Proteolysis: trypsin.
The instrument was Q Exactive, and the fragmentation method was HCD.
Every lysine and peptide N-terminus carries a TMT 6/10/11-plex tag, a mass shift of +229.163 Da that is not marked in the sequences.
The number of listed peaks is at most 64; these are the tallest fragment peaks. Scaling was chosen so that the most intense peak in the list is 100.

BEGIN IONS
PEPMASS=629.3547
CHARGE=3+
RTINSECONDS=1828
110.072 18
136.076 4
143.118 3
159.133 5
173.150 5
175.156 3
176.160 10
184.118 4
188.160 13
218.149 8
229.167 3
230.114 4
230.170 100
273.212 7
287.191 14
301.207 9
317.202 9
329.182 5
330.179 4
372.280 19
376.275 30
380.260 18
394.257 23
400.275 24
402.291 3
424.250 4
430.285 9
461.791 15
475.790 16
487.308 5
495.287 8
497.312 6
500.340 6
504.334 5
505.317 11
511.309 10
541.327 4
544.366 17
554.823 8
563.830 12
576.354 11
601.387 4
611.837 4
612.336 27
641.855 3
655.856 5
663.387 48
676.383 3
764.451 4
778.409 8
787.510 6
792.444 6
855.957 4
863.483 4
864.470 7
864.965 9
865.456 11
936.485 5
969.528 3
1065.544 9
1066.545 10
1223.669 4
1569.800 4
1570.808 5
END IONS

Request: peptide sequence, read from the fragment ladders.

The precursor at m/z 629.3547 with charge 3+ has a neutral mass of 1885.042 Da.

y ladder from the C-terminus, baseline water + proton = 19.018:
y1 376.275: +357.257 = K(+229.16)
y2 505.317: +129.042 = E
y3 576.354: +71.037 = A
y4 663.387: +87.033 = S
y5 778.409: +115.022 = D
y6 865.456: +87.047 = S
y7 936.485: +71.029 = A
Difference between MH+ and the last y ion: 949.56 = a stretch of undetermined residues

b series, reading in from the N-terminus, initial value a proton (1.007):
b1 301.207: +300.200 = A with the terminal +229.16
b3 787.510: +486.303 = a gap (could be E + K(+229.16), in either order)
b? 1223.669: +436.159 = a stretch of undetermined residues

The complement of y 936.485 lies 163.06 from b 787.510: Y

From these steps alone: A[486.303 Da]YASDSAEK.

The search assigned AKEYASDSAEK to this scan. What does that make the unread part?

The gap of 486.303 is K(tmt)E, calculated 486.300.
Its calculated mass is 1885.040 Da, and the precursor gives 1885.042.

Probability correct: 99%
Fragment ions:
136.076 immonium Y
230.170 whole tag
273.212 a1
301.207 b1
376.275 y1
394.257 b3++
475.790 b4++
487.308 y2-H2O
505.317 y2
511.309 b5++
554.823 b6++
576.354 y3
612.336 b7++
655.856 b8++
663.387 y4
778.409 y5
787.510 b3
865.456 y6
936.485 y7
1223.669 b7